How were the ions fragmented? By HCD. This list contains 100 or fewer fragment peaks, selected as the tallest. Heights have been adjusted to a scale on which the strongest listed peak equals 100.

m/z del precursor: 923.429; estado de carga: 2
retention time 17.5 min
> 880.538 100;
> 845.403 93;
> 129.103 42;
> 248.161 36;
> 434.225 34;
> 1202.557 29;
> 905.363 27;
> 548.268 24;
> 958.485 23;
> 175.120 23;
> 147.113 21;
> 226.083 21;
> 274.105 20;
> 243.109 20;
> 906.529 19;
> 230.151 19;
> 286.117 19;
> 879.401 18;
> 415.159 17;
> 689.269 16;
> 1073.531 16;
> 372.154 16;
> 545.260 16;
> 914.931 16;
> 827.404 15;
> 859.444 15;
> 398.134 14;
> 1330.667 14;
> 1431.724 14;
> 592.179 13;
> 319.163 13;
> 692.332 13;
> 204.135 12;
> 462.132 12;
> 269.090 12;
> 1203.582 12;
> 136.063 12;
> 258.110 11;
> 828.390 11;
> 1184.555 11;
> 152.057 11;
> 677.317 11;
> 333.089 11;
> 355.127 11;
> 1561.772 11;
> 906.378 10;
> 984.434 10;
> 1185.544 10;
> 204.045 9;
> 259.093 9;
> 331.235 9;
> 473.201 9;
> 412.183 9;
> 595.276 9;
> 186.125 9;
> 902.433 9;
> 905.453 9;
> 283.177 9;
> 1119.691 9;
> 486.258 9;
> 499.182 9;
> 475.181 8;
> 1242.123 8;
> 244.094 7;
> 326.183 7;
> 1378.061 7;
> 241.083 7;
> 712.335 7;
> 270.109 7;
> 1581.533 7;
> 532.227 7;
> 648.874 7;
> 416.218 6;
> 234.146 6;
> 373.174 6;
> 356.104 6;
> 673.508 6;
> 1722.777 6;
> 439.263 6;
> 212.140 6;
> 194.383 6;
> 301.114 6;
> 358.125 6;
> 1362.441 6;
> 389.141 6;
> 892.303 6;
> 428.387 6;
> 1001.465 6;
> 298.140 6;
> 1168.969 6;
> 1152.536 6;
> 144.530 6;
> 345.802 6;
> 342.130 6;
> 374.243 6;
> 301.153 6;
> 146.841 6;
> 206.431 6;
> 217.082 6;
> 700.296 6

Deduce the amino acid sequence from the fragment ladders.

From precursor m/z 923.429 and charge 2+, the neutral mass comes to 1844.843 Da.

y ladder (C-terminus first), start = water + proton (19.018):
y1 147.113: +128.095 = K
y2 248.161: +101.048 = T
y(n) 434.225: +186.064 = a gap, perhaps W, or A + D, or E + G
y(n) 548.268: +114.043 = N
y(n) 677.317: +129.049 = E
y(n) 845.403: +168.086 = a gap, perhaps A + P
y(n) 958.485: +113.082 = L/I
y(n) 1073.531: +115.046 = D
y(n) 1202.557: +129.026 = E
y(n) 1330.667: +128.110 = K
y(n) 1431.724: +101.057 = T
The whole peptide (MH+) lies 414.13 above the last y ion, matching a gap, left open

b series, reading in from the N-terminus, initial value a proton (1.007):
b(n) 286.117: +285.110 = a gap, left open
b(n) 415.159: +129.042 = E
b(n) 1001.465: +586.306 = a gap, left open

Together the steps give (285.110 Da)ETKEDL(168.086 Da)EN(186.064 Da)TK, with each open stretch written as its mass. Each L may be isoleucine.

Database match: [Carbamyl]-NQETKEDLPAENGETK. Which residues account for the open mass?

- [Carbamyl]-NQ: calculated 285.107, observed 285.110
- PA: calculated 168.090, observed 168.086
- GE: calculated 186.064, observed 186.064
The peptide's calculated mass is 1844.839 Da.

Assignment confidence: confident, 99%
Peak annotations:
y1 147.113
y2 248.161
y4 434.225
y5 548.268
y6 677.317
y8 845.403
y9 958.485
y10 1073.531
y11 1202.557
y12 1330.667
y13 1431.724
b2 286.117
b3 415.159
b8 1001.465
y1-H2O 129.103
y2-H2O 230.151
y4-H2O 416.218
y8-H2O 827.404
y11-H2O 1184.555
y11-NH3 1185.544
b2-NH3 269.090
b3-NH3 398.134
b4-NH3 499.182
b8-NH3 984.434
b10-NH3 1152.536
precursor-NH3++ 914.931
int. PAE 298.140
int. ENG 301.114
int. AENG 372.154
int. KED 373.174
int. PAEN 412.183
int. KEDL 486.258